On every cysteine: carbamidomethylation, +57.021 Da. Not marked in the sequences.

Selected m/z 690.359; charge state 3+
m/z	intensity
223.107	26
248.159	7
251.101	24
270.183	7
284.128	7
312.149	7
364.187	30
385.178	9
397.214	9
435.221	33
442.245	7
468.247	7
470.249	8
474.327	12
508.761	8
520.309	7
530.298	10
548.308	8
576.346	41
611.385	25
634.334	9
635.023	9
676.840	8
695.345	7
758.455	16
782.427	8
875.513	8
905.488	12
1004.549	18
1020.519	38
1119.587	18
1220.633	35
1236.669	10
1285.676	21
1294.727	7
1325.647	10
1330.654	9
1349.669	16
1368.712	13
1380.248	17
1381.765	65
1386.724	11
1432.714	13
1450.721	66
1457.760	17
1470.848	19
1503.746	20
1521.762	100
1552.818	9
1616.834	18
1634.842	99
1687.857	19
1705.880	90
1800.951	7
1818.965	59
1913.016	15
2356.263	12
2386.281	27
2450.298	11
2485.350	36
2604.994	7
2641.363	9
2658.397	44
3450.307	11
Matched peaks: 1521.762: y13+, 1634.842: y14+, 1705.880: y15+, 1450.721: y12+, 1818.965: y16+, 1020.519: y8+, 1220.633: y10+, 435.221: b4+, 364.187: b3+, 223.107: a2+, 611.385: y5+, 251.101: b2+, 1285.676: y11-CH4SO+, 1503.746: y13-H2O+, 1687.857: y15-H2O+, 1616.834: y14-H2O+, 1119.587: y9+, 1457.760: y13-CH4SO+, 758.455: y6+, 1349.669: y11+, 1432.714: y12-H2O+, 905.488: y7+, 474.327: y4+, 1386.724: y12-CH4SO+, 530.298: b5-H2O+, 548.308: b5+, 1800.951: y16-H2O+, 248.159: y2+, 520.309: a5+
Hits:
#1 SYLALATETVDM[+15.9949]FHLLTK	secure, 99%
Calculated mass: 2068.0551 Da | Backbone bonds with an ion: 14 of 17 | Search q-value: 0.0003 | Measured neutral mass: 2068.055 Da | Residues the ladder does not order: S1-Y2, T17-K18

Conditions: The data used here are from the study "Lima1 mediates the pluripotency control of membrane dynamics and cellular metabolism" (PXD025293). Sample from Mus musculus. Sample details: treatment: proximity-dependent biotinylation of Lima1 interactors; extract: anti-biotin antibody enrichment of biotinylated peptides. Proteins were proteolysed with trypsin. Acquisition instrument: timsTOF Pro. Fragment m/z values are singly charged equivalents where a charge could be assigned, and as recorded otherwise.